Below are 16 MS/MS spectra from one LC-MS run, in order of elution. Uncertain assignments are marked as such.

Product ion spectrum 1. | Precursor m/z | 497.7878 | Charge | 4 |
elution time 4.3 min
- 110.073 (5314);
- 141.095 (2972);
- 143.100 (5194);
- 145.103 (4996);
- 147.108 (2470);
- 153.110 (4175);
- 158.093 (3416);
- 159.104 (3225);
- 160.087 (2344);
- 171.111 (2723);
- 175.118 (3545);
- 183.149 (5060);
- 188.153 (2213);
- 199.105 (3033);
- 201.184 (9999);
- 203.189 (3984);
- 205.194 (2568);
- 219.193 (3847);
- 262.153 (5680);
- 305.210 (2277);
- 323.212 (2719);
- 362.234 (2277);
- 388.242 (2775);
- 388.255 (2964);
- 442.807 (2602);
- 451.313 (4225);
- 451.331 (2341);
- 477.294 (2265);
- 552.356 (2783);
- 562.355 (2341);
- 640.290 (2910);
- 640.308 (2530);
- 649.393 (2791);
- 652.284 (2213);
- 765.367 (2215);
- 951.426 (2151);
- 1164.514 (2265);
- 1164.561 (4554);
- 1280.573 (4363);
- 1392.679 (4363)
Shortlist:
  [+304.2054]-TAADDEK[+304.2054]PTK[+304.2054], highly likely, 90%
Precursor mass error: -6.7 ppm | Matched intensity: 8% | Order taken from the database: T1-A2, A3-P8
Peak identities: y1 = 451.313, y2 = 552.356, b2 = 477.294, tag ion = 305.210

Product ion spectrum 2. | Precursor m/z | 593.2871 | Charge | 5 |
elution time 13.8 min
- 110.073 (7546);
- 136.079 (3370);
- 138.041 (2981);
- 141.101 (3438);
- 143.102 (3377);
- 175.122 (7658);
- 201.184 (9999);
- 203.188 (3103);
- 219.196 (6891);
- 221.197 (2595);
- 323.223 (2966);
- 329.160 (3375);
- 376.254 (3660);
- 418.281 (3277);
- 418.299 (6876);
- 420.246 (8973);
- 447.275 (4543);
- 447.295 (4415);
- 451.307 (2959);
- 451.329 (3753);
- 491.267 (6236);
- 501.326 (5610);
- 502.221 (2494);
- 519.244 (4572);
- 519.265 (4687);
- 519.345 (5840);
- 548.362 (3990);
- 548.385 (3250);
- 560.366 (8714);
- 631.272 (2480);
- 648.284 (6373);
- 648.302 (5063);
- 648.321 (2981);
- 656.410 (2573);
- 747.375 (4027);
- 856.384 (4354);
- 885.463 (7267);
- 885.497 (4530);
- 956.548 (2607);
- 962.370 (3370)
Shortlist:
  [+304.2054]-LTHNDVPEEDRYGNATVVENTER, highly likely, 90%
Precursor mass error: -12.8 ppm | Matched intensity: 35% | Order taken from the database: N4-D5, V6-V17, N20-E22
Peak identities: y1 = 175.122, y4 = 519.244, y5 = 648.302, y6 = 747.375, b1 = 418.299, b2 = 519.345, b3 = 656.410, b5 = 885.463, y4-NH3 = 502.221, y5-NH3 = 631.272, b2-H2O = 501.326, immonium H = 110.073, immonium Y = 136.079

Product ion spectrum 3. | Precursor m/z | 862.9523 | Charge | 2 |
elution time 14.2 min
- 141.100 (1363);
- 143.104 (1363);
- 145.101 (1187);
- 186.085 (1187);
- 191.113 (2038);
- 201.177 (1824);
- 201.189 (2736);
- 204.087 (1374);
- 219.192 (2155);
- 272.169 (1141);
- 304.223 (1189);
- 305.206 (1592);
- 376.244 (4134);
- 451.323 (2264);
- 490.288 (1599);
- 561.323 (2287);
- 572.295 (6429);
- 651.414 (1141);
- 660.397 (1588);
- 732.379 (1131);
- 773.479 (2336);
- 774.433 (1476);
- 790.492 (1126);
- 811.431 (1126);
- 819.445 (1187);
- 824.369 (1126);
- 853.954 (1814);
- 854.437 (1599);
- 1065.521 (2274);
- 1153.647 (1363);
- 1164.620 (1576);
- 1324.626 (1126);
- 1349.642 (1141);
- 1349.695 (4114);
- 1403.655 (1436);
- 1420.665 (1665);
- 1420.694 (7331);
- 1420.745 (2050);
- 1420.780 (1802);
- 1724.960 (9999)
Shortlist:
  [+304.2054]-ANAVIQHDWNPR, almost certain, 99%
Precursor mass error: -9.3 ppm | Matched intensity: 36% | From protein: Mitochondrial outer membrane protein porin (Ahy_A03g010952, A0A445DP69) | Order taken from the database: H7-D8, W9-N10, P11-R12
Peak identities: y2 = 272.169, y4 = 572.295, y6 = 824.369, y8 = 1065.521, y11 = 1349.695, b1 = 376.244, b2 = 490.288, b3 = 561.323, b4 = 660.397, b5 = 773.479, b8 = 1153.647, precursor-H2O(2+) = 853.954, precursor-NH3(2+) = 854.437

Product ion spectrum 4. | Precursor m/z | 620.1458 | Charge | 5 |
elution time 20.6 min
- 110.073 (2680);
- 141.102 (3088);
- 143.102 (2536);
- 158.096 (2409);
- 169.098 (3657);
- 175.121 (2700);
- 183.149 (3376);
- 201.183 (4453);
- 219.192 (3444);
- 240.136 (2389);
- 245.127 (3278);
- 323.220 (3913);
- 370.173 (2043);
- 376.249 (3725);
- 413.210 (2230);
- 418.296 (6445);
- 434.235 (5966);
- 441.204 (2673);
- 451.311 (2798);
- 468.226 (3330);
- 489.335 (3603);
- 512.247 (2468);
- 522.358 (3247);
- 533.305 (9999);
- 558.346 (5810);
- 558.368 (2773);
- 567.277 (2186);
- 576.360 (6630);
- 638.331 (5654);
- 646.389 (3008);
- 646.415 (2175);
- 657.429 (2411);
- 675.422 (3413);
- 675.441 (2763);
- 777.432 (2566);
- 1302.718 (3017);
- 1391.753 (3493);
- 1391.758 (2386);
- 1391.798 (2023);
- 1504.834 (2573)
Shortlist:
  [+304.2054]-LASVPAGGGGAVAVAAAPSGGAAAPAAAEAK[+304.2054], about even, 60%
  something else, about even, 40%
Peak identities: y1 = 451.311, y2 = 522.358, b1 = 418.296, b2 = 489.335, b3 = 576.360, b4 = 675.441, b3-H2O = 558.346, b4-H2O = 657.429, AAP internal = 240.136, PSGGA internal = 370.173

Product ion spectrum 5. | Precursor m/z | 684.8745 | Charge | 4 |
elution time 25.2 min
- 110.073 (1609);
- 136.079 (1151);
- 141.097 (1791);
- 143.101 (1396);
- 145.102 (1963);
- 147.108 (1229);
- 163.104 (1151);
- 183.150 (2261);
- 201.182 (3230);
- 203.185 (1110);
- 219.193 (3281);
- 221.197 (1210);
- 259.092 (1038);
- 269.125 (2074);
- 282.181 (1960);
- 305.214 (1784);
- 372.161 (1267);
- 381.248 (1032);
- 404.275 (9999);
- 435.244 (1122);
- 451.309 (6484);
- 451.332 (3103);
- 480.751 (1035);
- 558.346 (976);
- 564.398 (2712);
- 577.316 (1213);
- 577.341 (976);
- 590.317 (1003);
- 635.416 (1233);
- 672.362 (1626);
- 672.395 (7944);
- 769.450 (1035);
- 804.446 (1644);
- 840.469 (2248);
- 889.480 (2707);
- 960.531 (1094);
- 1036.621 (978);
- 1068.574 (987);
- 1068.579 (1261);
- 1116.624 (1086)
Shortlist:
  [+304.2054]-VPGNPAPIAVGSTTMSSTEALK[+304.2054], about even, 60%
  something else, about even, 40%
Peak identities: y1 = 451.309, y2 = 564.398, b1 = 404.275, b3 = 558.346, b4 = 672.395, b5 = 769.450, b6 = 840.469, y8-NH3(2+) = 577.316, PGN internal = 269.125, API internal = 282.181, PIAV internal = 381.248

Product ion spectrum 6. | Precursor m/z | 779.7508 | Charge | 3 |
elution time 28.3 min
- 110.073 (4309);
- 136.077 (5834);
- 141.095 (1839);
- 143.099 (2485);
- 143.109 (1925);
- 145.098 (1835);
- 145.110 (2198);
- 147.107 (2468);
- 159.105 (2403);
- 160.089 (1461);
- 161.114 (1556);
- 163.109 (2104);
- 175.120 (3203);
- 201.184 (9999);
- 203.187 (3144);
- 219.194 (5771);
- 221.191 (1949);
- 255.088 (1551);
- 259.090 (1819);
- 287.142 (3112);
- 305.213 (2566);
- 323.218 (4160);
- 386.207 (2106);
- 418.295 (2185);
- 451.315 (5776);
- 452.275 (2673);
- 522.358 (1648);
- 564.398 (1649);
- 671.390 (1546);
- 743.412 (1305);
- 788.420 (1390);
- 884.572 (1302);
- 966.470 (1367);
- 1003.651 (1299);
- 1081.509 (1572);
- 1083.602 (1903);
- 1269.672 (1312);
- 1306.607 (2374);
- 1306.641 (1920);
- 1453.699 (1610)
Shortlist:
  [+304.2054]-FK[+304.2054]FPENSVELYAER, highly likely, 90%
Precursor mass error: -13.7 ppm | Matched intensity: 21% | Order taken from the database: P4-N6, S7-E13
Peak identities: y1 = 175.120, y8 = 966.470, y11 = 1306.641, y12 = 1453.699, b1 = 452.275, b2 = 884.572, a3 = 1003.651, immonium Y = 136.077, tag ion = 305.213

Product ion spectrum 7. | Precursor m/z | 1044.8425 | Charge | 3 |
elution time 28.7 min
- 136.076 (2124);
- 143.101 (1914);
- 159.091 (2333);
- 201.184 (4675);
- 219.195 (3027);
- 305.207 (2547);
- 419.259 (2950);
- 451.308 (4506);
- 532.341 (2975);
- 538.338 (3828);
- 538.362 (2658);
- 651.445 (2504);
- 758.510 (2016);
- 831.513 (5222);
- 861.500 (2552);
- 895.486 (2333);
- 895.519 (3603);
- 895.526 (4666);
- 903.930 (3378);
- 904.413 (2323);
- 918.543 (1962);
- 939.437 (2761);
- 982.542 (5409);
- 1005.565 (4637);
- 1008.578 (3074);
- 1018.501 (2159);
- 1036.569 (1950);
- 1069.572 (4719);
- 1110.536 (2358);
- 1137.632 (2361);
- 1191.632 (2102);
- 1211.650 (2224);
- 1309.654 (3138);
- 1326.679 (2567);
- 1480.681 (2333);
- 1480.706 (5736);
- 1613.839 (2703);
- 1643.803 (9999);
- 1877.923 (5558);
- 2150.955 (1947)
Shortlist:
  [+304.2054]-RAETVFEGDGGGYYAWSSPM[+15.9949]LSK[+304.2054], almost certain, 99%
Precursor mass error: -13.6 ppm | Matched intensity: 67% | From protein: Cupin type-1 domain-containing protein (Ahy_A03g010686, A0A445DN63) | Order taken from the database: R1-A2, E3-V5, G8-D9, P19-M20
Peak identities: y1 = 451.308, y2 = 538.338, y3 = 651.445, y5 = 895.526, y6 = 982.542, y7 = 1069.572, y9 = 1326.679, b2 = 532.341, b5 = 861.500, b6 = 1008.578, b7 = 1137.632, b9 = 1309.654, b12 = 1480.706, b13 = 1643.803, b14(2+) = 903.930, b15 = 1877.923, b15(2+) = 939.437, b17 = 2150.955, y5-CH4SO = 831.513, y6-CH4SO = 918.543, b18-H2O(2+) = 1110.536, immonium Y = 136.076, immonium W = 159.091, tag ion = 305.207

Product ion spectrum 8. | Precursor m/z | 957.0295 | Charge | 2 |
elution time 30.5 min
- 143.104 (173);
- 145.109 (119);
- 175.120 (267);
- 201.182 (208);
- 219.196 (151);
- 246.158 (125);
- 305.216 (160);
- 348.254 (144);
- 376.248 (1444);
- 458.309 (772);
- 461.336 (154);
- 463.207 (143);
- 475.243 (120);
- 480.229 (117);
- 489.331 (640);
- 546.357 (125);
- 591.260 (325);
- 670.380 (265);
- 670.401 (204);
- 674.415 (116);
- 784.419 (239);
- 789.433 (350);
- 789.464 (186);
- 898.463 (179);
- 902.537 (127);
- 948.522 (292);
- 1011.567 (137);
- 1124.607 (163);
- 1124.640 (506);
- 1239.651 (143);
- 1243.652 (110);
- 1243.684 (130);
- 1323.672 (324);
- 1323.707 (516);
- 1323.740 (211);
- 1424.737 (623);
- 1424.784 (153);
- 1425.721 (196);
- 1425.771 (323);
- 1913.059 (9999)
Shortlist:
  [+304.2054]-AIGQDLLNNPDLVAR, almost certain, 99%
Precursor mass error: -12.6 ppm | Matched intensity: 84% | From protein: chitinase (Ahy_A01g003889, A0A445EU47) | Order taken from the database: P10-D11, L12-V13
Peak identities: y1 = 175.120, y2 = 246.158, y4 = 458.309, y6 = 670.380, y7 = 784.419, y8 = 898.463, y9 = 1011.567, y10 = 1124.640, y11 = 1239.651, y13 = 1424.737, b1 = 376.248, b2 = 489.331, b3 = 546.357, b4 = 674.415, b5 = 789.433, b6 = 902.537, b9 = 1243.684, b10-NH3 = 1323.707, a1 = 348.254, a2 = 461.336, precursor-NH3(2+) = 948.522, precursor = 1913.059

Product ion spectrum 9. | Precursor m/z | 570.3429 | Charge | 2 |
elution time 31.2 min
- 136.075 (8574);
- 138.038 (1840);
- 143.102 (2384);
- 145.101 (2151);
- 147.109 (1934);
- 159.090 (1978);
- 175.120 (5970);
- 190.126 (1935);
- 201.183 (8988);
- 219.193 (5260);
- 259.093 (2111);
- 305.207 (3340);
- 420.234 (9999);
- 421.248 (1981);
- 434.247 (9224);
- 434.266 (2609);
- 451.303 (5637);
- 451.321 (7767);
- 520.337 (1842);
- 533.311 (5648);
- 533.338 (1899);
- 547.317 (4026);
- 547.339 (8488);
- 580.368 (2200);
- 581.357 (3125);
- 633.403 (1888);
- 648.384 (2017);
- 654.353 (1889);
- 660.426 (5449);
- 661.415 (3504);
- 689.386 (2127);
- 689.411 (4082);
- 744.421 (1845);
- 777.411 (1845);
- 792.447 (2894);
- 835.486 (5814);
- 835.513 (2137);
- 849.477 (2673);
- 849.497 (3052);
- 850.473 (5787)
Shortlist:
  [+304.2054]-MAFLVVR, highly likely, 90%
Precursor mass error: -11.1 ppm | Matched intensity: 6% | Order taken from the database: M1-A2, L4-V6
Peak identities: y1 = 175.120, y5 = 633.403, b3 = 654.353

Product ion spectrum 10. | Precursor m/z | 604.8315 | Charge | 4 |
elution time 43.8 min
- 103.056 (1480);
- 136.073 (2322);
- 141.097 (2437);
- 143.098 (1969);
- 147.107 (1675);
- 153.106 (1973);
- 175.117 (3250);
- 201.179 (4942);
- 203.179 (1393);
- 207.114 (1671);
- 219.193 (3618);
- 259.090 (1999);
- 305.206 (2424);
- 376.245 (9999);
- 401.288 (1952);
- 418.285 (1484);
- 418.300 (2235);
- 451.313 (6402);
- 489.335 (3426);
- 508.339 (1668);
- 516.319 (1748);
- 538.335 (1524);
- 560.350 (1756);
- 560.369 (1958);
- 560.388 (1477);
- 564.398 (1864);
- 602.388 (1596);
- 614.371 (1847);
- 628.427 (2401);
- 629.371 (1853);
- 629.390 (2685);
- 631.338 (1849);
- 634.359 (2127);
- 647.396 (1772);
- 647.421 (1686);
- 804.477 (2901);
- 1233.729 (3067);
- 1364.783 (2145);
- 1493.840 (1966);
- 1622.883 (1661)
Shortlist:
  [+304.2054]-AIASFEEMGIK[+304.2054]DDLLR, almost certain, 99%
Precursor mass error: -13.4 ppm | Matched intensity: 38% | Order taken from the database: G9-K11
Peak identities: y1 = 175.117, y3 = 401.288, y4 = 516.319, y5 = 631.338, y8 = 1233.729, y9 = 1364.783, y10 = 1493.840, y11 = 1622.883, b1 = 376.245, b2 = 489.335, b3 = 560.369, b4 = 647.396, b4-H2O = 629.390

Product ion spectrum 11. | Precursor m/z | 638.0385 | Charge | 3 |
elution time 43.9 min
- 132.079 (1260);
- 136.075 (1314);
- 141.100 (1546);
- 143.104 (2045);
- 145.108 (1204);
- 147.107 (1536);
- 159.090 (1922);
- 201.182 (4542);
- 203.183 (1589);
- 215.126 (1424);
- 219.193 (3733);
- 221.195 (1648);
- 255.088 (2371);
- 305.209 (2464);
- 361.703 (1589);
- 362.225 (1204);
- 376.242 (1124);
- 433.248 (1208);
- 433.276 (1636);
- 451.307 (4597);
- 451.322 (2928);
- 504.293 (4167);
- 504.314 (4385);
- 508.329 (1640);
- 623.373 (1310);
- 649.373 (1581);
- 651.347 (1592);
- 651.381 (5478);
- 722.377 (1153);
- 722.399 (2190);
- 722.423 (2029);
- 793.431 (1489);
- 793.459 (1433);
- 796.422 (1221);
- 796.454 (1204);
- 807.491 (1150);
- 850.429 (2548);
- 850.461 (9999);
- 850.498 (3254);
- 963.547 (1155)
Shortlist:
  [+304.2054]-GAAFAAGLAAGIWK[+304.2054], almost certain, 99%
Precursor mass error: -13.3 ppm | Matched intensity: 35% | Order taken from the database: G1-A2, G11-W13
Peak identities: y1 = 451.322, y4 = 807.491, b2 = 433.276, b3 = 504.314, b4 = 651.381, b5 = 722.423, b6 = 793.459, b7 = 850.461, b8 = 963.547, immonium W = 159.090

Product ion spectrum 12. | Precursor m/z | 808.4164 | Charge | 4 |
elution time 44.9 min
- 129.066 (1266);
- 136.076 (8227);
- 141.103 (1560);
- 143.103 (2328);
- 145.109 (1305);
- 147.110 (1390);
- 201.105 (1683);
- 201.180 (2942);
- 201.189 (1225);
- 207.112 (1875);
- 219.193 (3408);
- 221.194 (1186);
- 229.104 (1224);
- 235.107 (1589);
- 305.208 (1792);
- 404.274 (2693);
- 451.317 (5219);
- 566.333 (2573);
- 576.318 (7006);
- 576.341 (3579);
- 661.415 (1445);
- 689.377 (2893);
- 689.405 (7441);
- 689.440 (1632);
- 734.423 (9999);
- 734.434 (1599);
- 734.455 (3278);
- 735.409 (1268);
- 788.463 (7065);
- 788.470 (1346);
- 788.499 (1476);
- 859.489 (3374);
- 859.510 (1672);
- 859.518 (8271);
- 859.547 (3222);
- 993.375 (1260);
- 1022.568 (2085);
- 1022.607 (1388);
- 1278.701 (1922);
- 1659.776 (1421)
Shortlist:
  [+304.2054]-VGDLVAYAGQPMGSYAEEQILPADK[+304.2054], highly likely, 90%
Precursor mass error: -13.2 ppm | Matched intensity: 44% | Order taken from the database: G2-D3, A8-Q10, P11-L21, P22-A23
Peak identities: y1 = 451.317, y2 = 566.333, y4 = 734.434, b1 = 404.274, b3 = 576.318, b4 = 689.405, b5 = 788.470, b6 = 859.518, b7 = 1022.568, b10 = 1278.701, a4 = 661.415, immonium Y = 136.076, tag ion = 305.208

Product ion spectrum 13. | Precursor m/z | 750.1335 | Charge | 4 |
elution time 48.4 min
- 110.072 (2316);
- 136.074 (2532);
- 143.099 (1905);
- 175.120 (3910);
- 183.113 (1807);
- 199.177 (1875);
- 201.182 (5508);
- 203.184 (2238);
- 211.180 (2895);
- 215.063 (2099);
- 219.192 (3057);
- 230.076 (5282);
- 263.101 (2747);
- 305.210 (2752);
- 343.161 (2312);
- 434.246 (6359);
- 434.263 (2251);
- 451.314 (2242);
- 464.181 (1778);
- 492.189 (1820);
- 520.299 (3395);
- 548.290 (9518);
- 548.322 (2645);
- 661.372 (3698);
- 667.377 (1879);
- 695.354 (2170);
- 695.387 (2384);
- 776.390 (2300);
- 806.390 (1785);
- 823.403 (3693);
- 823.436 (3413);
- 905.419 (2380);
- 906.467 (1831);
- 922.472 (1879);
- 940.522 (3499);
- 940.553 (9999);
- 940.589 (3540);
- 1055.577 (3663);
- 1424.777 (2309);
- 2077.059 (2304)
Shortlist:
  [+304.2054]-ENFQVFDFELSK[+304.2054]EDMELIR, highly likely, 90%
Precursor mass error: -12.2 ppm | Matched intensity: 29% | From protein: NADP-dependent oxidoreductase domain-containing protein (Ahy_A03g016357, A0A445E313) | Order taken from the database: V5-L10, S11-E13, M15-I18
Peak identities: y1 = 175.120, y5 = 661.372, y6 = 776.390, y9 = 1424.777, b1 = 434.263, b2 = 548.290, b3 = 695.354, b4 = 823.436, b4-NH3 = 806.390, a2 = 520.299, a3 = 667.377

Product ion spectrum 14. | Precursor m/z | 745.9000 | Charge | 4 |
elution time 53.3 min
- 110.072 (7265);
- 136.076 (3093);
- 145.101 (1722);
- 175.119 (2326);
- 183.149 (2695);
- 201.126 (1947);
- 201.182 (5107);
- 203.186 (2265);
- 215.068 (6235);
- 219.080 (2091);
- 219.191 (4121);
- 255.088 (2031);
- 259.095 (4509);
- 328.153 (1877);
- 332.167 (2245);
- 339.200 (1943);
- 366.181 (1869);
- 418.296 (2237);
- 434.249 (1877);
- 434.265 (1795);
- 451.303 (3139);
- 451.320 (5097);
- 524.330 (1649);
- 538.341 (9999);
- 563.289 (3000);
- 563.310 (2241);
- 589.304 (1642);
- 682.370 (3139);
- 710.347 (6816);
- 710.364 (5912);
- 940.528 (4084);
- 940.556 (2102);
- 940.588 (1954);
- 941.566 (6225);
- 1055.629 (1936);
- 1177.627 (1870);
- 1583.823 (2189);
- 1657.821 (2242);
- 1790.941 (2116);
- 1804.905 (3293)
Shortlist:
  [+304.2054]-EEFPLQELFTHEVPLTDISK[+304.2054], highly likely, 90%
Precursor mass error: -11.6 ppm | Matched intensity: 37% | Order taken from the database: P4-E7, L8-E12, V13-L15, T16-I18
Peak identities: y1 = 451.320, y2 = 538.341, y5(2+) = 434.265, b1 = 434.249, b2 = 563.289, b3 = 710.364, b7 = 1177.627, b12 = 1804.905, b11-H2O = 1657.821, a3 = 682.370, PLQ internal = 339.200, immonium H = 110.072

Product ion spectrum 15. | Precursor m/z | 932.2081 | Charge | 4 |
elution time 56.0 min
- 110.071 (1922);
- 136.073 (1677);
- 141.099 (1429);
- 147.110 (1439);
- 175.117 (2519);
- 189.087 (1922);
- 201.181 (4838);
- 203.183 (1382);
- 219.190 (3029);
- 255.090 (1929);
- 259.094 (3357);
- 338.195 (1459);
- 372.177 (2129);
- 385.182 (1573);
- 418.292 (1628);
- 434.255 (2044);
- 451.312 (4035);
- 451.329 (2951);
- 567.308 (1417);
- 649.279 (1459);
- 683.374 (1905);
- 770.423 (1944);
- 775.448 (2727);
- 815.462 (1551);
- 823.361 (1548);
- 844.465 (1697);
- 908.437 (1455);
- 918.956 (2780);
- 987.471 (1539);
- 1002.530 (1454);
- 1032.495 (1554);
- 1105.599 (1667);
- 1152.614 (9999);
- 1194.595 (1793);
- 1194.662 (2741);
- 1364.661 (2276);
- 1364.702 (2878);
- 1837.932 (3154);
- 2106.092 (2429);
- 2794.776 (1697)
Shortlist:
  [+304.2054]-ELLDEEAEQFLMHPFIDPDPERPWLAQR, highly likely, 90%
Precursor mass error: -12.6 ppm | Matched intensity: 29% | Order taken from the database: L2-D4, E5-H13, P14-D17, P18-D19, P20-R22, P23-Q27
Peak identities: y1 = 175.117, y6 = 770.423, y9 = 1152.614, y11 = 1364.702, y15(2+) = 918.956, b1 = 434.255, b4 = 775.448, immonium H = 110.071

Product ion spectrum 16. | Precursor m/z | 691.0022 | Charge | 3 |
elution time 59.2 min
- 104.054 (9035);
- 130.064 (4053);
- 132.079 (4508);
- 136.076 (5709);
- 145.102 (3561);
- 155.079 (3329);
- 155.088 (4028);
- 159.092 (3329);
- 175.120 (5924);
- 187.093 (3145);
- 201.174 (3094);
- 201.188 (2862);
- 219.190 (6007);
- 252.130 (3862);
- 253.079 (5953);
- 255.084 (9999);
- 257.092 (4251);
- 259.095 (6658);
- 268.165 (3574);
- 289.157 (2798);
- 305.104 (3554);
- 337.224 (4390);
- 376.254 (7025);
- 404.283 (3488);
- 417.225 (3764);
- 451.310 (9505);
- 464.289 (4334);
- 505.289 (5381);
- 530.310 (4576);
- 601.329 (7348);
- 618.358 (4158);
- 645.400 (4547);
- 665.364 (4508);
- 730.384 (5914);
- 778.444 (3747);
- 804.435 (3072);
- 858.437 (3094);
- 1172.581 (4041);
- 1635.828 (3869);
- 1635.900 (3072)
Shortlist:
  [+42.0106]-MMMPPGLVSNLQEALQNR, almost certain, 99%
Precursor mass error: -10.3 ppm | Matched intensity: 28% | Order taken from the database: M1-M2, P4-V8, S9-L11, E13-A14
Peak identities: y1 = 175.120, y2 = 289.157, y3 = 417.225, y4 = 530.310, y6 = 730.384, y7 = 858.437, y10 = 1172.581, y15 = 1635.900, b2 = 305.104, PGL internal = 268.165, PPGLV internal = 464.289, immonium M = 104.054

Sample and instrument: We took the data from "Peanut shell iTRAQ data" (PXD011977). organism=Arachis hypogaea. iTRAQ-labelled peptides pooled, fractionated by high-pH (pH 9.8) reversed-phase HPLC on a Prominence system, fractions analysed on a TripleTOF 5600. Proteins were subjected to digestion with trypsin. These spectra were measured on TripleTOF 5600.